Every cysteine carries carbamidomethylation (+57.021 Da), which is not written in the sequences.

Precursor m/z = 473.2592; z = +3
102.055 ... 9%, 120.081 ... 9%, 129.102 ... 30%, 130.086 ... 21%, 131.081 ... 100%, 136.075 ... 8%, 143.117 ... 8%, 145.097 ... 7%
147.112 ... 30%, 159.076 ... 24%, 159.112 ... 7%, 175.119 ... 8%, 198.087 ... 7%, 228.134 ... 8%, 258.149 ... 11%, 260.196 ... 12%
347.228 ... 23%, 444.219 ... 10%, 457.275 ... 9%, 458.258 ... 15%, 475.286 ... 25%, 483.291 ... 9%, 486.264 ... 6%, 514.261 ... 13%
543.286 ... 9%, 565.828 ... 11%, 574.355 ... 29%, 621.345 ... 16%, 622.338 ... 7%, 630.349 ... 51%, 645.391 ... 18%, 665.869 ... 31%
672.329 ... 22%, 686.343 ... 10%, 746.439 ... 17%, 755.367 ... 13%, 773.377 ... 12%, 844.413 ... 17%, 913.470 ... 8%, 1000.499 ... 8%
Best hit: SAERVETAVQSLK (0.99)
PTMs: none | Molecular formula: C59H104N18O22 | Theoretical neutral mass: 1416.7573 Da | Precursor error: -1.0 ppm | Matched intensity: 85% | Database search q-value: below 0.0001
Peak assignments: 102.06 immonium E, 129.10 y1-18, 130.09 y1-17, 131.08 a2, 147.11 y1, 159.08 b2, 228.13 int(VQ), 260.20 y2, 347.23 y3, 444.22 b4, 457.28 y4-18, 458.26 y4-17, 475.29 y4, 486.26 int(RVET), 514.26 int(ERVE), 543.29 b5, 565.83 y10^2, 574.36 y5, 621.35 y11-18^2, 630.35 y11^2, 645.39 y6, 665.87 y12^2, 672.33 b6, 746.44 y7, 755.37 b7-18, 773.38 b7, 844.41 b8

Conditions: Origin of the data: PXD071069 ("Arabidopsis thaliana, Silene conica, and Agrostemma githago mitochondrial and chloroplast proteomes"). Experimental condition: organism: Arabidopsis thaliana; strain: Col-0; material: purified chloroplasts from rosette leaves; time: about 9 weeks after sowing; medium: potting mix, short day (10 h light); extract: PreOmics iST lysis, S-trap tryptic digest. The proteins underwent trypsin digestion. Run on Q Exactive HF, fragmented with HCD.